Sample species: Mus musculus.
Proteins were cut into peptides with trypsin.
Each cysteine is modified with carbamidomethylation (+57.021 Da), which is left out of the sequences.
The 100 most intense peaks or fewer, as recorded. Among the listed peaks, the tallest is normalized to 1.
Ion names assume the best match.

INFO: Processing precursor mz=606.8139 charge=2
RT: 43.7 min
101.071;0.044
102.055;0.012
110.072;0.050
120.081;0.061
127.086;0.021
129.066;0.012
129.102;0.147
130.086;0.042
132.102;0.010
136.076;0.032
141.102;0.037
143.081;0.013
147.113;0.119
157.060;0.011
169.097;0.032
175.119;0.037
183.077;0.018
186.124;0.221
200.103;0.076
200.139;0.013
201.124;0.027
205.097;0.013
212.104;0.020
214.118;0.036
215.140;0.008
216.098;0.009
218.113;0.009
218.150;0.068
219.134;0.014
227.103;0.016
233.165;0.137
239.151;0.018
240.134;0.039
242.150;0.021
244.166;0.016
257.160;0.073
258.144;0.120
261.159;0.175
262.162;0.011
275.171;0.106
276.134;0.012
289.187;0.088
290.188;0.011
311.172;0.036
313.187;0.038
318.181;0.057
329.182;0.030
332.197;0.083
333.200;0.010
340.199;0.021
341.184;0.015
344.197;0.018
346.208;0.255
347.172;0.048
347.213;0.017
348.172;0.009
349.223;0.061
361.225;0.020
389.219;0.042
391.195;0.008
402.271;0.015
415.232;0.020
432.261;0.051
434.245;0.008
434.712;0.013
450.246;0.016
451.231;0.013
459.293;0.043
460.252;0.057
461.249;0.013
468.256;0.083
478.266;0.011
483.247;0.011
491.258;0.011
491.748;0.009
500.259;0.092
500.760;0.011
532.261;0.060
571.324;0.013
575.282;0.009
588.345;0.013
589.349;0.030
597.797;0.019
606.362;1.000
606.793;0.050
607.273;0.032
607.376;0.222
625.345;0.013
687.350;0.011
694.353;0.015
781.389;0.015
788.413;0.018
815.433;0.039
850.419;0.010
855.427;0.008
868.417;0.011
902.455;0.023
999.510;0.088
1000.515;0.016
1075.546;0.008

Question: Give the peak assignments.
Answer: 132.102 y1+ | 219.134 y2+ | 532.261 y5+ | 788.413 y7+ | 902.455 y8+ | 999.510 y9+ | 500.259 y9++ | 214.118 b2+ | 311.172 b3+ | 341.184 b6++ | 201.124 y2-H2O+ | 491.258 y9-H2O++ | 491.748 y9-NH3++ | 186.124 a2+ | 101.071 imm. Q | 102.055 imm. E | 500.760 y9++ 13C | 1000.515 y9+ 13C

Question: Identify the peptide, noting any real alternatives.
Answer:
  NVPNKQPESSL (99%)

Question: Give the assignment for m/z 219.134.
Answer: The signal at m/z 219.134 is annotated y2+: the last 2 residues (SL), charge 1+.